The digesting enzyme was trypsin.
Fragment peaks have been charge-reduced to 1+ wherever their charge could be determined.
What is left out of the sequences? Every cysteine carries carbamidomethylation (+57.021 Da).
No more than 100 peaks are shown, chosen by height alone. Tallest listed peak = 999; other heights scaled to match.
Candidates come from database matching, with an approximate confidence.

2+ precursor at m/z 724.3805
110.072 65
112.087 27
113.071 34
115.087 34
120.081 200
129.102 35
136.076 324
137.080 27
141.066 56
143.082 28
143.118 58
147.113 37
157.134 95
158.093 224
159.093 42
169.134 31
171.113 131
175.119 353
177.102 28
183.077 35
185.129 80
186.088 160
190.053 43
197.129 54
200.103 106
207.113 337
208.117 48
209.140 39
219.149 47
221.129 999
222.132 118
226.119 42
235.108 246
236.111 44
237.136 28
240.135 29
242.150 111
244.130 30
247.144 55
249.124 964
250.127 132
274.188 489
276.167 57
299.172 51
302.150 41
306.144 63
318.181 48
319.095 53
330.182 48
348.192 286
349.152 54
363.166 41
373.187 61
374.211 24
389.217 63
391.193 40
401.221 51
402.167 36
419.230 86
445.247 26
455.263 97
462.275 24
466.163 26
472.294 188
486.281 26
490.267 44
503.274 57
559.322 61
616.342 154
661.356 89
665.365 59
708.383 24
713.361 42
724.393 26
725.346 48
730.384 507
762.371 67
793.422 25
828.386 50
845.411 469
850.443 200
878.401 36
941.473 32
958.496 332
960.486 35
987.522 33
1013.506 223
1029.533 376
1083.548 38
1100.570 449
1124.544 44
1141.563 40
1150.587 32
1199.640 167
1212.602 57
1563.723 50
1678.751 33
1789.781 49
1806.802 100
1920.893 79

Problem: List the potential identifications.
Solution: TFVAALDNGSPVTR
Est. probability: 99%

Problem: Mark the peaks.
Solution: 112.09 is immonium R-NH3, 115.09 is internal AA-CO, 120.08 is immonium F, 143.08 is internal AA, 143.12 is internal VA-CO, 157.13 is internal AL-CO, 158.09 is y1-NH3, 169.13 is internal PV-CO, 171.11 is internal VA, 175.12 is y1, 185.13 is internal AL, 197.13 is internal PV, 219.15 is internal FV-CO, 221.13 is a2, 222.13 is a2 iso1, 242.15 is internal VAA, 247.14 is internal FV, 249.12 is b2, 250.13 is b2 iso1, 276.17 is y2, 318.18 is internal FVA, 330.18 is b3-H2O, 348.19 is b3, 389.22 is internal FVAA, 401.22 is b4-H2O, 419.23 is b4, 455.26 is y4-NH3, 462.28 is a5, 490.27 is b5, 559.32 is y5, 616.34 is y6, 713.36 is y7-NH3, 730.38 is y7, 828.39 is y8-NH3, 845.41 is y8, 941.47 is y9-NH3, 958.50 is y9, 1029.53 is y10, 1083.55 is y11-NH3, 1100.57 is y11, 1199.64 is y12

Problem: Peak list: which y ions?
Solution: y1, y2, y5, y6, y7, y8, y9, y10, y11 and y12.

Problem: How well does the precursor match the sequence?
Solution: The calculated m/z equals 724.3806; accordingly, the error equals -0.2 ppm.

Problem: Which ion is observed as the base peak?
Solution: The m/z 221.129 peak is a2, meaning the first 2 residues (TF), charge 1+, minus CO.